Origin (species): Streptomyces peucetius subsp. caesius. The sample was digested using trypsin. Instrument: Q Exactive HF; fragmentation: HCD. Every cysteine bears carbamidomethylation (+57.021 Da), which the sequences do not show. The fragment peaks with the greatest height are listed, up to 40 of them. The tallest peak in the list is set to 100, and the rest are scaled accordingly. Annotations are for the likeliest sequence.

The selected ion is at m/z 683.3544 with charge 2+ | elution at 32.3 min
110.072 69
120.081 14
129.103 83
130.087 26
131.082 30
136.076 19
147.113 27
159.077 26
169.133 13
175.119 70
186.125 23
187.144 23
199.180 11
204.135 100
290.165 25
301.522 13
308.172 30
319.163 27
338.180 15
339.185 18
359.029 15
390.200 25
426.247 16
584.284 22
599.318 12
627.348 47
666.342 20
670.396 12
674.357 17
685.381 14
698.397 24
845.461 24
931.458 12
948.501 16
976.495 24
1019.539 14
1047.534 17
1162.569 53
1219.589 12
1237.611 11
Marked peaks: 120.081 is immonium F | 129.103 is y1-H2O | 130.087 is y1-NH3 | 131.082 is a2 | 147.113 is y1 | 159.077 is b2 | 186.125 is y2-H2O | 204.135 is y2 | 319.163 is y3 | 390.200 is y4 | 599.318 is b6 | 670.396 is a7 | 674.357 is precursor-H2O++ | 698.397 is b7 | 845.461 is b8 | 976.495 is b9 | 1047.534 is b10 | 1162.569 is b11 | 1219.589 is b12
Peptide call: SAANRVVFMADGK
Confidence: firm
Mods: none
Chemical formula: C58H96N18O18S
Calculated monoisotopic mass: 1364.6871 Da
Precursor error: +5.3 ppm
Matched intensity: 54%
Bonds covered: 8 of 12
Protein match: Amino acid ABC transporter ATP-binding protein (OGH68_27330, A0ABY6IF47)
Residues: 219-231
Order not fixed by the main ion series: S1-A2, A3-V6